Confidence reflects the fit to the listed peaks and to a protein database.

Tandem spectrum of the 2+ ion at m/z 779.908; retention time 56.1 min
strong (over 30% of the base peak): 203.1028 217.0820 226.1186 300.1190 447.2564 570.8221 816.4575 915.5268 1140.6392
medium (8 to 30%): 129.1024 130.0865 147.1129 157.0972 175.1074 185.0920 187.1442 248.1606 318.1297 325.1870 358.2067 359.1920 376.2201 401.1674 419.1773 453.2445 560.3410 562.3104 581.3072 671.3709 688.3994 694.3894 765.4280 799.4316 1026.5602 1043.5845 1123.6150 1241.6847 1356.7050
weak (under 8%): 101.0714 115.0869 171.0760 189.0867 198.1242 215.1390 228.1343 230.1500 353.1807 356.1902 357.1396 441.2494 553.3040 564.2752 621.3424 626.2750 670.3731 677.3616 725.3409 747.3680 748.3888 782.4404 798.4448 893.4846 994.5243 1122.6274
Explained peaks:
147.1129: y1 +K
248.1606: y2 +T
376.2201: y3 +Q
447.2564: y4 +A
560.3410: y5 +L
688.3994: y6 +Q
816.4575: y7 +Q
915.5268: y8 +V
1043.5845: y9 +Q
1140.6392: y10 +P
570.8221: y10²⁺
1241.6847: y11 +T
621.3424: y11²⁺
1356.7050: y12 +D
203.1028: b2 +TT
318.1297: b3 +D
419.1773: b4 +T
129.1024: y1-H2O
130.0865: y1-NH3
230.1500: y2-H2O
358.2067: y3-H2O
359.1920: y3-NH3
671.3709: y6-NH3
798.4448: y7-H2O
799.4316: y7-NH3
1026.5602: y9-NH3
1122.6274: y10-H2O
1123.6150: y10-NH3
562.3104: y10-NH3²⁺
185.0920: b2-H2O
300.1190: b3-H2O
401.1674: b4-H2O
626.2750: b6-H2O
725.3409: b7-H2O
175.1074: a2
189.0867: internal TD-CO
198.1242: internal PQ-CO
217.0820: internal TD
226.1186: internal PQ
228.1343: internal QV
325.1870: internal PQV
356.1902: internal QVQ
441.2494: internal QQLA
453.2445: internal PQVQ
581.3072: internal PQVQQ
694.3894: internal PQVQQL
101.0714: immonium Q
Interpretation: TTDTPQVQQLAQTK (very strong)
Chemical formula: C65H111N19O25 | Order taken from the database: none

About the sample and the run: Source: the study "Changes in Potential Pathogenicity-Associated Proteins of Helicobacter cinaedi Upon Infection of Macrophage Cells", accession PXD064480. Source species: Helicobacter cinaedi CCUG 18818 = ATCC BAA-847. Sample conditions: strain: ATCC BAA-847. Protein digestion was performed with trypsin. Spectra were acquired on Q Exactive HF.